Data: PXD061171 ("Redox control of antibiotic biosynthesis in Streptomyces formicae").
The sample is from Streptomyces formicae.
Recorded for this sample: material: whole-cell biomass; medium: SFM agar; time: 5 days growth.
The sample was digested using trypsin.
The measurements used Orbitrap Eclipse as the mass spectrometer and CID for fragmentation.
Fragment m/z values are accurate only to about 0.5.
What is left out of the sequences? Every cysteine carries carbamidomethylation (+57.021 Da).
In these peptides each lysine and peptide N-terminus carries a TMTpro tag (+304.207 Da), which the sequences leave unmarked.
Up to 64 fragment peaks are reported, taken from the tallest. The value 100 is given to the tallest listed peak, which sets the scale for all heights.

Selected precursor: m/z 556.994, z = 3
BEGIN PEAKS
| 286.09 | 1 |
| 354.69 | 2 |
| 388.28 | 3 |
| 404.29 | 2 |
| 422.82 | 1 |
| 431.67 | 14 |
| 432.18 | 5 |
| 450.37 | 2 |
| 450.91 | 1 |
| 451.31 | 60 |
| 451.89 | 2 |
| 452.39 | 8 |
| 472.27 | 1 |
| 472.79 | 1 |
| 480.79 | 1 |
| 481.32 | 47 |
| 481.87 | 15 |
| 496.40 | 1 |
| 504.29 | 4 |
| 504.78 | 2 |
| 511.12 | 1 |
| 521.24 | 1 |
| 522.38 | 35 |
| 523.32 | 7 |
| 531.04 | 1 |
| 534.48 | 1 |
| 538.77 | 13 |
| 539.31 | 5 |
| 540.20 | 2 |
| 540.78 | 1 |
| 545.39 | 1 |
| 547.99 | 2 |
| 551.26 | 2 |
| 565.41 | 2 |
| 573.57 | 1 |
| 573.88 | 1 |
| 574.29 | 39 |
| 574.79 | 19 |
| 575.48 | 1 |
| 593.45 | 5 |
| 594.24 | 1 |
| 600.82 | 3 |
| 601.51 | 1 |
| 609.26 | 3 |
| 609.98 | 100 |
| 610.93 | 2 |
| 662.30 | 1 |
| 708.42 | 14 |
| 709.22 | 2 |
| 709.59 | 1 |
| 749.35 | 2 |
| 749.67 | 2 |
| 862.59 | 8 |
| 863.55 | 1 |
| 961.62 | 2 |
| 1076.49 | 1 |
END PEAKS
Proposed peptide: SLDELVDAAK 99%
Theoretical neutral mass: 1667.9591 Da; Cleavages seen: 6 of 9; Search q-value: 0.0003; Taxon: Streptomyces formicae; Order taken from the database: S1-E4
Assigned peaks: {"b9++": 609.98, "y1": 451.31, "b6++": 481.32, "b8++": 574.29, "y2": 522.38, "y4": 708.42, "b5++": 431.67, "b7++": 538.77, "b5": 862.59, "y2 iso1": 523.32, "y3": 593.45, "y2-H2O": 504.29, "b9-H2O++": 600.82, "b4": 749.35, "y6-H2O++": 451.89, "y4++": 354.69, "b5 iso1": 863.55}